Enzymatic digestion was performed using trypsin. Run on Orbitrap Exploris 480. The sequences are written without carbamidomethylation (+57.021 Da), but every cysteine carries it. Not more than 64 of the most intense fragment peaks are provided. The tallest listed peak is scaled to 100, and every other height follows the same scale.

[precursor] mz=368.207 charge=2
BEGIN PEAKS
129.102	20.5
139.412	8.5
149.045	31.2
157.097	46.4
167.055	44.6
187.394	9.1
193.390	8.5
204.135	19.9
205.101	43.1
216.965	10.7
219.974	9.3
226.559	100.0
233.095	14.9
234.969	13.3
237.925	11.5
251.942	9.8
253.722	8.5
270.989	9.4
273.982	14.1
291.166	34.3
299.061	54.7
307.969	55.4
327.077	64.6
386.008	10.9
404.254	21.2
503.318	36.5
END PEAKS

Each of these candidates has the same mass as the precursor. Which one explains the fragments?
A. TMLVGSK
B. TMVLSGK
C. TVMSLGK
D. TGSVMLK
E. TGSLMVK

B fits best. b and y ions matched: 3 for A, 5 for B, 2 for C, 0 for D and 0 for E.

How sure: very high, 98%
What each peak is: 129.10: y1-H2O; 204.14: y2; 205.10: a2; 233.10: b2; 291.17: y3; 404.25: y4; 503.32: y5